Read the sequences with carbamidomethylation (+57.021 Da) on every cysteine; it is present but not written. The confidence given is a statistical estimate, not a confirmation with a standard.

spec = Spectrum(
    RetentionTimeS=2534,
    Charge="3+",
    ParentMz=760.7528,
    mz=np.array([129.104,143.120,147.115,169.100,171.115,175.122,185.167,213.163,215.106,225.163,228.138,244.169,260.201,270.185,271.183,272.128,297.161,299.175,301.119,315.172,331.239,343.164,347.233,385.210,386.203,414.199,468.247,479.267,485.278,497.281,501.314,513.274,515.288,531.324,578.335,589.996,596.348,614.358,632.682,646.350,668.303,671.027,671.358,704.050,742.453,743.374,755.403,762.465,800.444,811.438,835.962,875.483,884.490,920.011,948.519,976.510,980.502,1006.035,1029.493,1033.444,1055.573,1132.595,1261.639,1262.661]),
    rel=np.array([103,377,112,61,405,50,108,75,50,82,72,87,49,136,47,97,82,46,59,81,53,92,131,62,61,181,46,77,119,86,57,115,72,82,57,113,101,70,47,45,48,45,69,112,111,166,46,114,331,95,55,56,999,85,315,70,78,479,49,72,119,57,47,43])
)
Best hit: GLVDGAPAPIKEGVSKDDAEALK, almost certain, 99%
Precursor mass error: +15.6 ppm
Backbone bonds with an ion: 15 of 22
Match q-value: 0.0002
Taxon: Carnobacterium maltaromaticum
Precursor neutral mass: 2279.237 Da
Order not shown by the fragments: G1-L2, P9-K11, G13-V14, S15-D17, A19-E20
Labelled peaks:
884.490: y17++
1006.035: y20++
171.115: b2
143.120: a2
800.444: y15++
948.519: y19++
743.374: y7-H2O
270.185: b3
1055.573: y21++
485.278: a6
513.274: b6
704.050: y21+++
147.115: y1
185.167: internal-LV-CO
129.104: y1-H2O
272.128: internal-VDG
343.164: internal-VDGA
920.011: y18++
531.324: y5
297.161: internal-GAPA
315.172: internal-KEG
213.163: internal-LV
976.510: y9
671.358: y20+++ 13C
385.210: b4
169.100: internal-AP
1132.595: y11
875.483: y17-H2O++
835.962: y16++
331.239: y3
215.106: internal-VD
260.201: y2
1261.639: y12
646.350: y6
671.027: y20+++

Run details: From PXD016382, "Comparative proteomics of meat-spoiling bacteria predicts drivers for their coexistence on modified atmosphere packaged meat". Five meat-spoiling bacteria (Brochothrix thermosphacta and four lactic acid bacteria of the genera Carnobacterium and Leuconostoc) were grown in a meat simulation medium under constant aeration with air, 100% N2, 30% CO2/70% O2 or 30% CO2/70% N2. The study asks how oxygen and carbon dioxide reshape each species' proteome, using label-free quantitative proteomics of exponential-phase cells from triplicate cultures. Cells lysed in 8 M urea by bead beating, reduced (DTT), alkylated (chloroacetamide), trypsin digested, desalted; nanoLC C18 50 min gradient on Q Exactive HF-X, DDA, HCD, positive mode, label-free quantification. Sample details: material: bacterial cells; medium: meat simulation medium; time: exponential growth phase. The protease here was trypsin. The fragmentation method was HCD, and the measurements were made on Q Exactive HF-X.